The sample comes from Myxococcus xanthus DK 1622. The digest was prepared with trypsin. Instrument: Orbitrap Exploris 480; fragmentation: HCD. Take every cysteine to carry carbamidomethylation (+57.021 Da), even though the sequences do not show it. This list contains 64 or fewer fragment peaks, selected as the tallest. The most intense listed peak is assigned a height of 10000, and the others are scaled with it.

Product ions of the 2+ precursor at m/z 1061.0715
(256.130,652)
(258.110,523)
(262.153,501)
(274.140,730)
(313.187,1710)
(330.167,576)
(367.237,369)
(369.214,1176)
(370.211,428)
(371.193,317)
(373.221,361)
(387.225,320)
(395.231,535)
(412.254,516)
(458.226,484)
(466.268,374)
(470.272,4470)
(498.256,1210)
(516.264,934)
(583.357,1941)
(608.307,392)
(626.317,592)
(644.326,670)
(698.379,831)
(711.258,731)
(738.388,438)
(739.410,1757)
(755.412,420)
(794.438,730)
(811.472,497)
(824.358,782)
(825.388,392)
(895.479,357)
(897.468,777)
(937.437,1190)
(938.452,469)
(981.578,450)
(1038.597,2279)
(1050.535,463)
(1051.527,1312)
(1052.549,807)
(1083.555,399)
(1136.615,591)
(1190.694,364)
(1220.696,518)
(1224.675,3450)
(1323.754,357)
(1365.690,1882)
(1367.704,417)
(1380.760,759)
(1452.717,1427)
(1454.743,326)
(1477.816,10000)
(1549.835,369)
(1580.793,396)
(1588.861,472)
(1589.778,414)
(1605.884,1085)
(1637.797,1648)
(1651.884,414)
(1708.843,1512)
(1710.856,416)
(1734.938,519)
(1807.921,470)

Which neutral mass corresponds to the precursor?
Using (m/z − 1.00728) × 2, the mass is 2120.128 Da.

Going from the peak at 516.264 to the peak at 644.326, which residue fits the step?
The match is glutamine (Q): gap 128.062, residue mass 128.059.

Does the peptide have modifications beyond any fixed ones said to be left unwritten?
Modifications to report: none.

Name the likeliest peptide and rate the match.
SVSLEQPGVWGGLIDLPPTR
How sure: 0.99

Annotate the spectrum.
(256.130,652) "b(3)-H2O"
(258.110,523) "internal EQ"
(262.153,501) "?"
(274.140,730) "b(3)"
(313.187,1710) "?"
(330.167,576) "internal SLE"
(367.237,369) "?"
(369.214,1176) "b(4)-H2O"
(370.211,428) "?"
(371.193,317) "internal LEQ"
(373.221,361) "y(3)"
(387.225,320) "b(4)"
(395.231,535) "?"
(412.254,516) "?"
(458.226,484) "internal SLEQ"
(466.268,374) "?"
(470.272,4470) "y(4)"
(498.256,1210) "b(5)-H2O"
(516.264,934) "b(5)"
(583.357,1941) "y(5)"
(608.307,392) "?"
(626.317,592) "b(6)-H2O"
(644.326,670) "b(6)"
(698.379,831) "y(6)"
(711.258,731) "?"
(738.388,438) "?"
(739.410,1757) "y(14)^2+"
(755.412,420) "?"
(794.438,730) "y(7)-NH3"
(811.472,497) "y(7)"
(824.358,782) "?"
(825.388,392) "?"
(895.479,357) "?"
(897.468,777) "b(9)"
(937.437,1190) "?"
(938.452,469) "?"
(981.578,450) "y(9)"
(1038.597,2279) "y(10)"
(1050.535,463) "?"
(1051.527,1312) "?"
(1052.549,807) "prec-NH3^2+"
(1083.555,399) "b(10)"
(1136.615,591) "?"
(1190.694,364) "?"
(1220.696,518) "?"
(1224.675,3450) "y(11)"
(1323.754,357) "y(12)"
(1365.690,1882) "?"
(1367.704,417) "?"
(1380.760,759) "y(13)"
(1452.717,1427) "?"
(1454.743,326) "?"
(1477.816,10000) "y(14)"
(1549.835,369) "?"
(1580.793,396) "?"
(1588.861,472) "y(15)-NH3"
(1589.778,414) "?"
(1605.884,1085) "y(15)"
(1637.797,1648) "?"
(1651.884,414) "b(16)"
(1708.843,1512) "?"
(1710.856,416) "?"
(1734.938,519) "y(16)"
(1807.921,470) "?"
Looks chimeric with: QALVAGQSPFAIILSCSDSR (2+, m/z 1060.54): y(2) at 262.153; b(3) at 313.187; b(4) at 412.254; y(7) at 824.358; y(8) at 937.437; y(12) at 1365.690; y(13) at 1452.717; y(15) at 1637.797; y(16) at 1708.843